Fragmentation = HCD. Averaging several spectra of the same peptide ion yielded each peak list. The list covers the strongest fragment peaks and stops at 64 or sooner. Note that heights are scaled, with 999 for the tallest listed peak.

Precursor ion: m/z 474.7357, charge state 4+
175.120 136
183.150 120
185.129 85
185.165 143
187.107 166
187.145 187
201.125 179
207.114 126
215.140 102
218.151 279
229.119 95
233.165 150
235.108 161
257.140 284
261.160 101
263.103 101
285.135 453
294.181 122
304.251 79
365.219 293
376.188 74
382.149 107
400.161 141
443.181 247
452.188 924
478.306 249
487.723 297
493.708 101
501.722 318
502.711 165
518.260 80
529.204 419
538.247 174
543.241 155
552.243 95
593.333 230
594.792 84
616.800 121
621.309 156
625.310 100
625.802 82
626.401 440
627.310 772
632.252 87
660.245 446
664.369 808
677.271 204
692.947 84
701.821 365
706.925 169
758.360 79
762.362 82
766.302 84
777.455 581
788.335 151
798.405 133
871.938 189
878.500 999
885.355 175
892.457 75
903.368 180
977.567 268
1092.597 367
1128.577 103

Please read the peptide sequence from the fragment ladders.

A neutral mass of 1894.914 Da follows from the precursor at m/z 474.7357 with charge 4+.

y ions: C-terminus first, starting mass water plus a proton (19.018):
y2 218.151: +199.133 = a gap, perhaps A + K
y3 365.219: +147.068 = F
y4 478.306: +113.087 = L/I
y5 593.333: +115.027 = D
y6 664.369: +71.036 = A
y7 777.455: +113.086 = L/I
y8 878.500: +101.045 = T
y9 977.567: +99.067 = V
y10 1092.597: +115.030 = D
What remains between the final y ion and the whole peptide (MH+)? 803.32 = a stretch that the mass alone does not identify

b series, read from the N-terminus, starting from a proton (1.007):
b2 285.135: +284.128 = a gap, perhaps F + H
b3 400.161: +115.026 = D
b4 529.204: +129.043 = E

Across the two ladders, b 529.204 to the complement of y 1092.597: 275.13 = a gap, perhaps F + Q, or K + M(+15.99)

These singly charged ions give only part of the sequence: <gap 284.128>DE<gap 275.13>DVTLADLF<gap 199.133>. I and L are not distinguished.

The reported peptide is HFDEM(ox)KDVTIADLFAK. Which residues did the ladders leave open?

The gap of 284.128 is HF, calculated 284.127.
The gap of 275.13 is M(ox)K, calculated 275.130.
The gap of 199.133 is AK, calculated 199.132.
Whole peptide: calculated 1894.914 Da, measured 1894.914.

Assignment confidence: 99%
Labelled peaks:
201.125  y2-NH3
218.151  y2
257.140  a2
285.135  b2
365.219  y3
376.188  internal DLF
382.149  b3-H2O
400.161  b3
478.306  y4
529.204  b4
593.333  y5
664.369  y6
777.455  y7
878.500  y8
977.567  y9
1092.597  y10